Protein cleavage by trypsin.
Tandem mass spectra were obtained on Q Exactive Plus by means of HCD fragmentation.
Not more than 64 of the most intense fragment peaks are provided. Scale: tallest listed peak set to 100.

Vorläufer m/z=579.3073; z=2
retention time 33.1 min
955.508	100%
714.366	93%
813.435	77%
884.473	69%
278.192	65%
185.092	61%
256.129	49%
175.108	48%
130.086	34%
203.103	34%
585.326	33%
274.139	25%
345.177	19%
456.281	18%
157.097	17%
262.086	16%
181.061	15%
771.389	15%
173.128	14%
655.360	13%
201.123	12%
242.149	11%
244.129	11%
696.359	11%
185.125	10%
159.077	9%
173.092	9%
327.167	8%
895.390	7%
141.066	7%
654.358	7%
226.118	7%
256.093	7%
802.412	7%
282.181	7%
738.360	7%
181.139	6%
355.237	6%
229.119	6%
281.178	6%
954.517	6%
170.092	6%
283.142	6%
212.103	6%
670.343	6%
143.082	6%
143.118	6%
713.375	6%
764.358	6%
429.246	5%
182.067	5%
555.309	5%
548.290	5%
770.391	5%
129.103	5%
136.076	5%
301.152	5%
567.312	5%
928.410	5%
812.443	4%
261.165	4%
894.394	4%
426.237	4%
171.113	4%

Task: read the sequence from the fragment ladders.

A precursor at m/z 579.3073 with charge 2+ means a neutral mass of 1156.600 Da.

The y series is read from the C-terminus and starts from water plus a proton (19.018):
y1 185.125: +166.107 = R(+10.01)
y2 242.149: +57.024 = G
y3 355.237: +113.088 = L/I
y4 456.281: +101.044 = T
y5 585.326: +129.045 = E
y6 714.366: +129.040 = E
y7 813.435: +99.069 = V
y8 884.473: +71.038 = A
y9 955.508: +71.035 = A
From: last y ion; to: whole peptide (MH+); difference: 202.10 = perhaps T + T

b ions: N-terminus first, starting mass one proton (1.007):
b2 203.103: +202.096 = a gap consistent with A + M, or C + V, or T + T
b3 274.139: +71.036 = A
b4 345.177: +71.038 = A

Together the steps give (202.096 Da)AAVEETLGR(+10.01), with each open stretch written as its mass. Mass does not tell L from I, so L stands for either.

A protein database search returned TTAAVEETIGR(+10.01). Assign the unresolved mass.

- TT: calculated 202.095, observed 202.096
Its calculated mass is 1156.596 Da, and the precursor gives 1156.600.

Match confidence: very high
Assignments:
m/z 185.125: y1+
m/z 242.149: y2+
m/z 355.237: y3+
m/z 456.281: y4+
m/z 585.326: y5+
m/z 714.366: y6+
m/z 813.435: y7+
m/z 884.473: y8+
m/z 955.508: y9+
m/z 203.103: b2+
m/z 274.139: b3+
m/z 345.177: b4+
m/z 567.312: y5-H2O+
m/z 696.359: y6-H2O+
m/z 185.092: b2-H2O+
m/z 256.129: b3-H2O+
m/z 327.167: b4-H2O+
m/z 426.237: b5-H2O+
m/z 175.108: a2+
m/z 143.082: internal AA
m/z 143.118: internal AV-CO
m/z 171.113: internal AV
m/z 173.092: internal TA
m/z 201.123: internal VE-CO
m/z 226.118: internal TAA-H2O
m/z 229.119: internal VE
m/z 244.129: internal TAA